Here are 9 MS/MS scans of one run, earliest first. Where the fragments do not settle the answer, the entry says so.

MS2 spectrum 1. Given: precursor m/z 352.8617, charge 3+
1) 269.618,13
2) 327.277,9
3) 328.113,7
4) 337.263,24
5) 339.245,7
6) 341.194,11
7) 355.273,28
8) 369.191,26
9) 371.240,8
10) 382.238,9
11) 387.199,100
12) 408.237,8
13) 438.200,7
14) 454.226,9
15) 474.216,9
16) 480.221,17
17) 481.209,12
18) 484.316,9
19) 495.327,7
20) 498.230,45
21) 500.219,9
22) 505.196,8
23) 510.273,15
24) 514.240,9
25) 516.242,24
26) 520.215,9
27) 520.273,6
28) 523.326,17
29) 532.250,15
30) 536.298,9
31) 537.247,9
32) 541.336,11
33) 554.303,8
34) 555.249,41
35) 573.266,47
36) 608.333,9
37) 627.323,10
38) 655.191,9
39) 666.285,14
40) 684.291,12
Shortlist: {"KLLEGEET(-18.01)R": 0.60, "KLLEGEE(-18.01)TR": 0.30}
The fragments leave the site open.
Assigned peaks, assuming the first: 387.199 y3 | 573.266 y5 | 498.230 y4-H2O | 555.249 y5-H2O | 355.273 b3 | 369.191 y3-H2O | 337.263 b3-H2O | 516.242 y4 | 523.326 b5-H2O | 684.291 y6-H2O | 541.336 b5 | 484.316 b4 | 327.277 a3

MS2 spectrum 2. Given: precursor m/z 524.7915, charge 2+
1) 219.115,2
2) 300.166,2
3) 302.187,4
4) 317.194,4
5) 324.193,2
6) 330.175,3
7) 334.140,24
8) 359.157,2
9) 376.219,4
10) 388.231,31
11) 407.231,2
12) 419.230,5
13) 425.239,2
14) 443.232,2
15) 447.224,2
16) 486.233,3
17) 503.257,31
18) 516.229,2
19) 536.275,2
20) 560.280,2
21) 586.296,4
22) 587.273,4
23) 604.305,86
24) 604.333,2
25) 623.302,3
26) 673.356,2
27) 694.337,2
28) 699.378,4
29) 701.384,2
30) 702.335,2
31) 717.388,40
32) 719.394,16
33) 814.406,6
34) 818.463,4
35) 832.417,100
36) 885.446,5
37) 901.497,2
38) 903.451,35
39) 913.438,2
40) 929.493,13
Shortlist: unknown

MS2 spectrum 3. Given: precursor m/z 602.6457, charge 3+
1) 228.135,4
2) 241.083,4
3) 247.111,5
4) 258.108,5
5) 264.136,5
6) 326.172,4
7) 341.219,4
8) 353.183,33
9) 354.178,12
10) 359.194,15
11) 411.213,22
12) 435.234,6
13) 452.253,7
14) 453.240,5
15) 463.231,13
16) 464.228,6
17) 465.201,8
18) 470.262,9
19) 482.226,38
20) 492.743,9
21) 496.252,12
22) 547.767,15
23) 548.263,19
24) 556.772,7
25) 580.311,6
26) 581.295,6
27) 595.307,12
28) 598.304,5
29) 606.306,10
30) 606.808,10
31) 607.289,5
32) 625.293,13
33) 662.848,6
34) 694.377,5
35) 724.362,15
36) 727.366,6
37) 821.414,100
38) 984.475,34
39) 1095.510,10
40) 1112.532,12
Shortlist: {"E(-18.01)LQELVQYPVEHPDK": 0.70, "ELQE(-18.01)LVQYPVEHPDK": 0.15}
The fragments leave the site open.
Protein match: Transitional endoplasmic reticulum ATPase (VCP, P55072); Organism: Homo sapiens
Assigned peaks, assuming the first: 821.414 y7 | 482.226 b4 | 984.475 y8 | 353.183 b3 | 411.213 y7 2+ | 548.263 y9-NH3 2+ | 547.767 y9-H2O 2+ | 359.194 y3 | 724.362 y6 | 625.293 y5 | 463.231 internal PVEH | 496.252 y4 | 1112.532 y9 | 595.307 b5 | 606.808 y10 2+ M+1 | 606.306 y10 2+ | 1095.510 y9-NH3 | 492.743 y8 2+ | 470.262 internal QELV | 465.201 b4-NH3 | 556.772 y9 2+ | 727.366 y12 2+ | 662.848 y11 2+ | 258.108 internal QE | 607.289 y5-H2O | 694.377 b6 | 228.135 internal VQ | 341.219 internal LVQ | 326.172 internal PVE

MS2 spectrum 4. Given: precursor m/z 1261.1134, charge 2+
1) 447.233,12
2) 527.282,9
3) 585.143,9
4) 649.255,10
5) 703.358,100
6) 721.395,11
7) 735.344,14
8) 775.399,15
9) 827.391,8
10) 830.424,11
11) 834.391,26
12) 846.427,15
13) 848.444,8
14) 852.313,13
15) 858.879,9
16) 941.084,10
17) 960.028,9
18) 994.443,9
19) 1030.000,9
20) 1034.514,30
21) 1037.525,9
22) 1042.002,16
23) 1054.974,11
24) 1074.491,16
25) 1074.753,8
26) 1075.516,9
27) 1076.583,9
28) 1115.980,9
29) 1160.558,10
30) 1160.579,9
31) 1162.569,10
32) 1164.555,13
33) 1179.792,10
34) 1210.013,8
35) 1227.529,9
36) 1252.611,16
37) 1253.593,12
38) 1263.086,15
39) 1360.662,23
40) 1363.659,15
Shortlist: {"FIIGESQAGEQ(+0.98)PTQTVMP(+15.99)GQVMR": 0.60, "FIIGESQAGEQ(+0.98)PTQTVMPGQVM(+15.99)R": 0.25}
The fragments leave the site open.
Protein match: Gephyrin (GPHN, Q9NQX3); Organism: Homo sapiens
Assigned peaks, assuming the first: 703.358 y6 | 1034.514 y9 | 834.391 y7 | 1360.662 y12 | 1252.611 parent-NH3 2+ | 1074.491 y20 2+ | 775.399 b7 | 846.427 b8 | 1162.569 y10 | 527.282 internal PTQTV

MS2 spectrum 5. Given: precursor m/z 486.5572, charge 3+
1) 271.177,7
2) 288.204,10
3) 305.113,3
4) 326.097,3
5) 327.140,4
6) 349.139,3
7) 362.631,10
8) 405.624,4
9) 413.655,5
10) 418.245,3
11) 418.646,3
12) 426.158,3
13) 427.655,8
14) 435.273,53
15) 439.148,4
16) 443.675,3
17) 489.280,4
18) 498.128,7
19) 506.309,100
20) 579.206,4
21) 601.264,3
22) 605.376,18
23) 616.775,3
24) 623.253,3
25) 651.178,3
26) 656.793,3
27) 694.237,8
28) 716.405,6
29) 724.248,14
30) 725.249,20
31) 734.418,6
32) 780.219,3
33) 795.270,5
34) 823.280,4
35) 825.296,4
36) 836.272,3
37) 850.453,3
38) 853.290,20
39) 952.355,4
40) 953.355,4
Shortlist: {"VQSLQDEVAFLR, carrying an iron(III) ion in place of three protons (+52.911 Da) at an undetermined site": 0.40}
Assigned peaks: 506.309 y4 | 435.273 y3 | 853.290 b7 | 605.376 y5 | 724.248 b6 | 288.204 y2 | 271.177 y2-NH3 | 716.405 y6-H2O | 734.418 y6 | 489.280 y4-NH3 | 825.296 a7 | 953.355 b8 M+1 | 952.355 b8 | 836.272 b7-NH3 | 418.245 y3-NH3

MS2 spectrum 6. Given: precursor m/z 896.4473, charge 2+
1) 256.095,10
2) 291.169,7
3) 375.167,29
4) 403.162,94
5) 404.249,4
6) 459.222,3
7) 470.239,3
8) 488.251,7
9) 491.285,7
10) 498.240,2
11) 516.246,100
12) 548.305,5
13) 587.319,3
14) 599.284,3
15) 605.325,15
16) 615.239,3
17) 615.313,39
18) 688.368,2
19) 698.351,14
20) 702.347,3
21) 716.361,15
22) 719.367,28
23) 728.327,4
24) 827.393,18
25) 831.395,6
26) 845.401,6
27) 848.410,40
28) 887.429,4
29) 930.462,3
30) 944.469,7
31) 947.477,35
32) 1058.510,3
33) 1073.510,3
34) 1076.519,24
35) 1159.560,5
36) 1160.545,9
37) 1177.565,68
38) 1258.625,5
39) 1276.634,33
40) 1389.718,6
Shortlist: {"ESVTVEWIENGDTKGK": 0.90}
Monoisotopic mass: 1790.8687 Da; Protein match: Kinesin-like protein KIF2A (KIF2A, O00139); Organism: Homo sapiens
Assigned peaks: 516.246 internal TVEW | 848.410 y8 | 1276.634 y11 | 719.367 y7 | 605.325 y6 | 944.469 b8 | 831.395 b7 | 548.305 y5 | 1258.625 y11-H2O | 887.429 parent-H2O 2+ | 587.319 y6-H2O | 1073.510 b9 | 702.347 y7-NH3

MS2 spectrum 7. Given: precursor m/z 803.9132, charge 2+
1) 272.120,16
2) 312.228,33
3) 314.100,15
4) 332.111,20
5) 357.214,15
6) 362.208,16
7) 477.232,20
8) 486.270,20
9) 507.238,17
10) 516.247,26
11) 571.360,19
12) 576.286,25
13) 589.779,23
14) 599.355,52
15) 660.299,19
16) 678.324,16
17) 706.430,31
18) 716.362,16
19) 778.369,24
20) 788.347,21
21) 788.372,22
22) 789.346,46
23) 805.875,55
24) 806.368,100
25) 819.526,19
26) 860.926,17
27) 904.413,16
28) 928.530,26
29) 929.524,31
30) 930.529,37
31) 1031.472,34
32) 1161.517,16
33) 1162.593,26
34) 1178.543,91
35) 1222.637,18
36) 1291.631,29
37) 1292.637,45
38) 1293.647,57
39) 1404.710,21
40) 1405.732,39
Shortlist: {"LGYAGNTEPQFIIPS": 0.90}
Monoisotopic mass: 1605.8039 Da
Assigned peaks: 806.368 b8 | 1178.543 b11 | 1293.647 b12 M+2 | 599.355 internal PQFII | 789.346 b8-NH3 | 1292.637 b12 M+1 | 1031.472 b10 | 1291.631 b12 | 778.369 a8 | 1404.710 b13 | 788.347 b8-H2O | 486.270 internal PQFI | 660.299 b7-NH3 | 1161.517 b11-NH3

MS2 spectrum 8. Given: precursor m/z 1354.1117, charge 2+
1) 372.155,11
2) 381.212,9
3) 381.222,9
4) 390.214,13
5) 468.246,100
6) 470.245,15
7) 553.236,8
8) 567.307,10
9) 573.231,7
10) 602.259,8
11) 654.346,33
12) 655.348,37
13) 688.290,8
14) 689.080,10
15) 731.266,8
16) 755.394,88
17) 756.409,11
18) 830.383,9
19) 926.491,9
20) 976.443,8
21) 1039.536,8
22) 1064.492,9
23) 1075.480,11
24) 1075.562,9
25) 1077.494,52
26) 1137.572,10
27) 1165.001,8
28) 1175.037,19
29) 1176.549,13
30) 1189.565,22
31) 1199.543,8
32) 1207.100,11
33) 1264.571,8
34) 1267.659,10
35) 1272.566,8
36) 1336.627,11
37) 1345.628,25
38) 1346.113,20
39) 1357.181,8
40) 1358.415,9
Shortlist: {"ADQELMTYSHDNIIC(+47.98)GITSVSFSK": 0.35}
Assigned peaks: 468.246 y4 | 755.394 y7 | 654.346 y6 | 1345.628 parent-NH3 2+ | 1189.565 y11 | 567.307 y5 | 381.212 y3 | 688.290 b6 | 1272.566 b23-NH3 2+

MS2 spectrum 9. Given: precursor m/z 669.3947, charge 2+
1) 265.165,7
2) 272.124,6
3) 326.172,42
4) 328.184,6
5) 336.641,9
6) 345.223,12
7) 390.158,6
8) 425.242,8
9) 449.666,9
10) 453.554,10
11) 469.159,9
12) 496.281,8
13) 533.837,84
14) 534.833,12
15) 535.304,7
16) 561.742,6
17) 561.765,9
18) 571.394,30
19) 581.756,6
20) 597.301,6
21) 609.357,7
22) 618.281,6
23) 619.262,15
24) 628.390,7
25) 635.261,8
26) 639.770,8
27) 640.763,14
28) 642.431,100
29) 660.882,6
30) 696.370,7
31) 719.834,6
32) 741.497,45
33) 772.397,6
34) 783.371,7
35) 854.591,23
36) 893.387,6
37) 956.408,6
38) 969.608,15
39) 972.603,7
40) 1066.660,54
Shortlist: {"N(+0.98)GVPDLVALLAVR": 0.90}
Monoisotopic mass: 1336.7715 Da; Protein match: Paraneoplastic antigen-like protein 8B (PNMA8B, Q9ULN7); Organism: Homo sapiens
Assigned peaks: 642.431 y6 | 533.837 y10 2+ | 1066.660 y10 | 741.497 y7 | 326.172 internal PDL | 571.394 y5 | 854.591 y8 | 969.608 y9 | 345.223 y3 | 425.242 internal VPDL | 609.357 internal PDLVAL | 328.184 internal DLV | 660.882 parent-NH3 2+ | 272.124 b3

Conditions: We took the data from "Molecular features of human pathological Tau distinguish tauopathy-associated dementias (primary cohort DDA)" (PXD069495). Species of origin: Homo sapiens. Sample conditions: material: cerebral cortex; clinical group: chronic traumatic encephalopathy; extract: sarkosyl-insoluble fraction. Proteins were cut into peptides with trypsin. Data were collected on timsTOF Pro.